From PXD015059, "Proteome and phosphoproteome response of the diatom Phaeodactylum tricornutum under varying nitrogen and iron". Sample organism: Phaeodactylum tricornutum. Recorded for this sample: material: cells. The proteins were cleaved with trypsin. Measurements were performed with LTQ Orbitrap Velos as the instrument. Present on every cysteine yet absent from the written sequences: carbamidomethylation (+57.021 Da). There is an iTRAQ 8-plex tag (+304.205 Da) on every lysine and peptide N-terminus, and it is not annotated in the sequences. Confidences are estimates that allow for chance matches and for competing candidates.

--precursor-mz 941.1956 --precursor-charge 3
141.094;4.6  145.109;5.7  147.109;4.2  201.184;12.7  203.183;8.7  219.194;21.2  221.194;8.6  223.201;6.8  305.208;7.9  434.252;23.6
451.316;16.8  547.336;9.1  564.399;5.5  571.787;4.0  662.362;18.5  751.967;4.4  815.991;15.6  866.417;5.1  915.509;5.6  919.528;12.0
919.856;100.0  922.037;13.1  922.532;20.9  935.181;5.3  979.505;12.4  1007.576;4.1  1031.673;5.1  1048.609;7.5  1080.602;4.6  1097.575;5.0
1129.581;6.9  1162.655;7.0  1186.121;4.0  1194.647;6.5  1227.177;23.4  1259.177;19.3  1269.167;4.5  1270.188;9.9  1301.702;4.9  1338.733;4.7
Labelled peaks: [(451.316, "y1"), (564.399, "y2"), (815.991, "y11²⁺"), (922.037, "y13²⁺"), (1080.602, "y16²⁺"), (1194.647, "y18²⁺"), (434.252, "b1"), (547.336, "b2"), (662.362, "b3"), (866.417, "b5"), (979.505, "b6"), (1129.581, "b17²⁺"), (1186.121, "b18²⁺"), (1162.655, "y18-CH4SO²⁺"), (915.509, "b6-CH4SO"), (919.856, "parent-CH4SO³⁺"), (935.181, "parent-H2O³⁺"), (922.532, "y13²⁺ 13C")]
Sequence: ELDM(ox)GIPDEQGRLEILQIK
Estimated probability: 0.90
Mods: oxidation on M4 | Calculated mass: 2820.5517 Da | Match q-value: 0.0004 | Organism: Phaeodactylum tricornutum | Neutral mass: 2820.565 Da | Residues the ladder does not order: M4-G5, P7-D8, E9-Q17